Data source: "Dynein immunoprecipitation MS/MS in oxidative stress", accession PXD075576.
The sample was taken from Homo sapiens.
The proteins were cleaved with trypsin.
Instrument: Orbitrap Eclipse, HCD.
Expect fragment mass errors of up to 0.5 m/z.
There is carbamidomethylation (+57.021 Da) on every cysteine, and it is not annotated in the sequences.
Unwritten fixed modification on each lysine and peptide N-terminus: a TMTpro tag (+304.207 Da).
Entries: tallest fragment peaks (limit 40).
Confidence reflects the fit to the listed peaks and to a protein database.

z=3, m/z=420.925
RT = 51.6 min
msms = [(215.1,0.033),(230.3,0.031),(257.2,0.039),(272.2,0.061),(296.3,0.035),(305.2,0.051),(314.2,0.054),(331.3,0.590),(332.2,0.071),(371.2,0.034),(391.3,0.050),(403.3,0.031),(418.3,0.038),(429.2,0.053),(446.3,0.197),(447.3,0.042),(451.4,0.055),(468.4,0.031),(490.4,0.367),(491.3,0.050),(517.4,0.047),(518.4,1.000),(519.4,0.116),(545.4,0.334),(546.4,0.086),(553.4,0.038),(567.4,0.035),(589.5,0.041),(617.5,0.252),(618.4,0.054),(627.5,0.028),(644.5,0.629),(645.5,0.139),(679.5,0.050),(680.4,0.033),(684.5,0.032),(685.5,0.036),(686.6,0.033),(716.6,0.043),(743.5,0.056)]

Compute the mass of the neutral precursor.
The neutral mass is 1259.753 Da, from (m/z − 1.00728) × 3.

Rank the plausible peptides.
* NVVVVDGVR (prob. 98%)

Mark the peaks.
* 518.4 = b2
* 644.5 = y6
* 331.3 = y3
* 490.4 = a2
* 545.4 = y5
* 617.5 = b3
* 446.3 = y4
* 645.5 = y6 isotope
* 519.4 = b2 isotope
* 546.4 = y5 isotope
* 743.5 = y7
* 618.4 = b3 isotope
* 391.3 = a1
* 716.6 = b4
* 447.3 = y4 isotope
* 589.5 = a3
* 257.2 = y2-NH3
* 627.5 = y6-NH3